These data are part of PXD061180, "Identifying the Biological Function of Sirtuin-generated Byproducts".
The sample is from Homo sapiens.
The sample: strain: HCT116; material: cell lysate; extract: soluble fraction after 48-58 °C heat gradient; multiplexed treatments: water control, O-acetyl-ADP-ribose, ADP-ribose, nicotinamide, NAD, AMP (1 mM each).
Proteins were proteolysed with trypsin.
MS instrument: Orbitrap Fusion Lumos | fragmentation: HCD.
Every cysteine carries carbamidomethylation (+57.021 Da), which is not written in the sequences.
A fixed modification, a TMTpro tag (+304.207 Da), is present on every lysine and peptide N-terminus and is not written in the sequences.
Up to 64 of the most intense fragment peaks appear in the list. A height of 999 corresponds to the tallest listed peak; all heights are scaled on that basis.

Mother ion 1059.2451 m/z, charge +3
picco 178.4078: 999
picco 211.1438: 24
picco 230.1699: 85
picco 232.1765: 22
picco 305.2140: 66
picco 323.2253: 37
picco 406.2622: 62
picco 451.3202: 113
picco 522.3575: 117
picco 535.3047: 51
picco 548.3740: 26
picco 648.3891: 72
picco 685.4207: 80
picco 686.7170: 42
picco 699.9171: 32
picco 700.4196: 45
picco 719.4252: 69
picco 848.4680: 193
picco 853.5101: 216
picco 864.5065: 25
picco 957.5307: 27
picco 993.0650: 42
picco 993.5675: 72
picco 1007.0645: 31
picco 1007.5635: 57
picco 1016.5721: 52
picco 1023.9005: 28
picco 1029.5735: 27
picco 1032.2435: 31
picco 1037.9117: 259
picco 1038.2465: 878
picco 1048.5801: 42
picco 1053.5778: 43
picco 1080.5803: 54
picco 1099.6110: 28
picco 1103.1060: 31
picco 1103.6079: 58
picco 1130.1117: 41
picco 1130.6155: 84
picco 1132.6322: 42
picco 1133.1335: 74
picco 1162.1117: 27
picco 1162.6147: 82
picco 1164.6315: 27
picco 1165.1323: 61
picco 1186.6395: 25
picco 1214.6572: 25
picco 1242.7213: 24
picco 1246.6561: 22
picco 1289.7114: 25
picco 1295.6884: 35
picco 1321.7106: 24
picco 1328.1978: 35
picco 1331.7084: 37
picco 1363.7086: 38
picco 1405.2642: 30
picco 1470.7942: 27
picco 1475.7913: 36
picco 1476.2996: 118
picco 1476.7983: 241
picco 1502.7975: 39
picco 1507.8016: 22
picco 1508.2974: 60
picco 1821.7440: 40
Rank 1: TELAEPIAIRPTSETVM[+15.9949]YPAYAK - 99%
Monoisotopic mass: 3174.7132 Da
Intensity explained: 51%
Cleavages seen: 14 of 22
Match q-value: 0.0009
Taxon: Homo sapiens
Order not shown by the fragments: P6-I9, P11-T15, P19-A20
Annotation: y1 451.3202 | y2 522.3575 | y3 685.4207 | y5 853.5101 | y6 1016.5721 | y18(2+) 1164.6315 | b1 406.2622 | b2 535.3047 | b3 648.3891 | b4 719.4252 | b5 848.4680 | b9 1242.7213 | b10(2+) 699.9171 | b15(2+) 957.5307 | b16(2+) 1007.0645 | b17(2+) 1080.5803 | b18(2+) 1162.1117 | y7-CH4SO 1099.6110 | y18-CH4SO(2+) 1132.6322 | p-CH4SO(3+) 1037.9117 | p-NH3(3+) 1053.5778 | cleaved tag 305.2140 | b10(2+) 13C 700.4196 | b16(2+) 13C 1007.5635 | p-CH4SO(3+) 13C 1038.2465 | y18-CH4SO(2+) 13C 1133.1335 | y18(2+) 13C 1165.1323